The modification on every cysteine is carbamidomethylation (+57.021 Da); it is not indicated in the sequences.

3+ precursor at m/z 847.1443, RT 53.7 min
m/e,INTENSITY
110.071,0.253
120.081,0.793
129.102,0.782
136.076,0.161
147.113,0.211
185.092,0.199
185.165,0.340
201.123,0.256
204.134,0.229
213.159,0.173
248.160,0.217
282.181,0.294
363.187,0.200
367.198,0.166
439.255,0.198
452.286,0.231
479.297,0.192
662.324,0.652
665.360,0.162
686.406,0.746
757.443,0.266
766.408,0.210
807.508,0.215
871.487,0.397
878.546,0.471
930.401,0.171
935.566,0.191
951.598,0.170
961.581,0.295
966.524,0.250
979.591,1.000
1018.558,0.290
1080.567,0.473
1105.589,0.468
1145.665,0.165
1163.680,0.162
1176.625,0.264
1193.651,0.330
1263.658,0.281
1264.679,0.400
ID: VPLREVLATPSLSASFNAPLLDTK (99%)
Modifications: none
Molecular formula: C115H191N29O35
Precursor mass error: +2.1 ppm
Matched intensity: 68%
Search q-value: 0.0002
Protein match: Dysferlin (DYSF, O75923)
Species: Homo sapiens
Observed mass: 2538.411 Da
Order taken from the database: V1-L7, P10-S11, P19-L21
Peak annotations: F immonium = 120.081 | y1-H2O = 129.102 | y1 = 147.113 | int PS = 185.092 | int VL-CO = 185.165 | int SL = 201.123 | int VL = 213.159 | y2 = 248.160 | int APL = 282.181 | y3 = 363.187 | int PLLD = 439.255 | y6 = 686.406 | y7 = 757.443 | b7 = 807.508 | y8 = 871.487 | b8 = 878.546 | a9 = 951.598 | b9-H2O = 961.581 | b9 = 979.591 | y9 = 1018.558 | y10 = 1105.589 | b11-H2O = 1145.665 | b11 = 1163.680 | y11 = 1176.625 | y12 = 1263.658

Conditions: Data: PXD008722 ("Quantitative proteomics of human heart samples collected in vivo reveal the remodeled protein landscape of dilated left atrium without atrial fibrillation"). The biological source of the sample is Homo sapiens. Sample details: material: right atrium biopsy; clinical group: mitral valve regurgitation; fraction: 5. The sample was digested using trypsin. Setup: Q Exactive, HCD.